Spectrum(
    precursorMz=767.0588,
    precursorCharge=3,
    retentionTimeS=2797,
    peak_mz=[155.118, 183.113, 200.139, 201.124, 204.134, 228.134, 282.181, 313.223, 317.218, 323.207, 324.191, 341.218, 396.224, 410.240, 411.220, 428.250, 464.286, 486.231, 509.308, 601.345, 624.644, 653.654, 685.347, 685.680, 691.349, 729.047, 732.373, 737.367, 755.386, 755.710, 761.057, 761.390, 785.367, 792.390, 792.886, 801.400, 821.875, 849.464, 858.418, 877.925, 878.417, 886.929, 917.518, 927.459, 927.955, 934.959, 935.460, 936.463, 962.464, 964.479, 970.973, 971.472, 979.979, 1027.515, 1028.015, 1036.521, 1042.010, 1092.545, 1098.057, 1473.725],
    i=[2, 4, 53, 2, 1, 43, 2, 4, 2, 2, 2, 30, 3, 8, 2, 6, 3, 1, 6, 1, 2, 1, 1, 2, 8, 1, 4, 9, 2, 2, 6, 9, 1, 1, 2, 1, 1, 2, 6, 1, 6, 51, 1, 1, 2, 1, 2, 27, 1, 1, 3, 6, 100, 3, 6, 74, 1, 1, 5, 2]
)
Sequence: NLLSVGNQPFHQDTFHFLGK
Reliability: 0.99
Formula: C106H155N29O29
Monoisotopic mass: 2298.1546 Da
Precursor error: +0.0 ppm
Intensity explained: 93%
Bond coverage: 15 of 19
Measured neutral mass: 2298.155 Da
Order taken from the database: P9-H11, T14-F15, G19-K20
Matched peaks:
mz,ion
979.979,y17^2+
1036.521,y18^2+
200.139,a2
886.929,y15^2+
228.134,b2
341.218,b3
936.463,y16^2+
761.390,prec-17^3+
737.367,y12^2+
691.349,y18^3+
410.240,b4-18
1028.015,y18-17^2+
858.418,y14^2+
428.250,b4
971.472,y17-17^2+
878.417,y15-17^2+
509.308,b5-18
761.057,prec-18^3+
183.113,int. LS-18
313.223,a3
1027.515,y18-18^2+
970.973,y17-18^2+
464.286,y4
792.886,y13-17^2+
1473.725,y12
317.218,y3
324.191,b3-17
323.207,b3-18
849.464,y7
927.955,y16-17^2+
201.124,int. LS
411.220,b4-17
601.345,y5
801.400,y13^2+
1092.545,y9
877.925,y15-18^2+
792.390,y13-18^2+
964.479,y8
729.047,y19^3+
653.654,y17^3+
204.134,y2
927.459,y16-18^2+

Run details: Recorded for this sample: run type: standard. Peptides were fragmented with HCD. No biological sample was used; the peptides were synthesised.